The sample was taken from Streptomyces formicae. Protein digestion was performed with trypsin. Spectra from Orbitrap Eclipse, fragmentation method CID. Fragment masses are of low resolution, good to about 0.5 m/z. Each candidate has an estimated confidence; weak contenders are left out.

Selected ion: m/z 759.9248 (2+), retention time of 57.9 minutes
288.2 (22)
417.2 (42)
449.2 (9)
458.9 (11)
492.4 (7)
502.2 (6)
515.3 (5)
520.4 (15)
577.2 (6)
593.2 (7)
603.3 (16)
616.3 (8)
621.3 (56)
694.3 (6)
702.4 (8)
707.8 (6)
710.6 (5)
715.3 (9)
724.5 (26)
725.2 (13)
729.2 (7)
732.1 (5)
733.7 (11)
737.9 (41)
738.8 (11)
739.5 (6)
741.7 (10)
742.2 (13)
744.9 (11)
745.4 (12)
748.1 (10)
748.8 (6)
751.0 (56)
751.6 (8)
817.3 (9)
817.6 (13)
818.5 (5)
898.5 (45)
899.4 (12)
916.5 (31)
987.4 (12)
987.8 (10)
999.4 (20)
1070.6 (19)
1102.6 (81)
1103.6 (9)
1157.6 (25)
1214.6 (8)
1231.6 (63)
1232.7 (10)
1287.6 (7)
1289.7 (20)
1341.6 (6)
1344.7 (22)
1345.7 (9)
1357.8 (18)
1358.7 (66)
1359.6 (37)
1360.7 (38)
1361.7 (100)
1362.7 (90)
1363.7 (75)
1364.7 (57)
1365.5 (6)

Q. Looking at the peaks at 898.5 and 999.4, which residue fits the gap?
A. The step is 100.9; threonine (T) has residue mass 101.0 and matches it.

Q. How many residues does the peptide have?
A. 12 residues long.

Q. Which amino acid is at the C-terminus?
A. R, that is, arginine.

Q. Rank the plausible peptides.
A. [+304.2071]-GSATPVVADELR (firm)

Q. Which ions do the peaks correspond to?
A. 288.2: y(2), 417.2: y(3), 449.2: b(2), 492.4: a(3), 502.2: b(3)-18, 515.3: y(4)-17, 520.4: b(3), 593.2: a(4), 603.3: y(5) or b(4)-18, 621.3: b(4), 702.4: y(6), 751.0: precursor-18^2+, 817.3: b(6), 898.5: y(8), 899.4: y(8) isotope, 916.5: b(7), 999.4: y(9), 1070.6: y(10), 1102.6: b(9), 1103.6: b(9) isotope, 1157.6: y(11), 1231.6: b(10), 1232.7: b(10) isotope, 1344.7: b(11), 1345.7: b(11) isotope

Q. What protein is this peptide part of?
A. citrate synthase (unknown stereospecificity) (KY5_5965c, A0A291QHR0), residues 288 to 299.

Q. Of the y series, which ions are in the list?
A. y2, y3, y6, y8, y9, y10 and y11.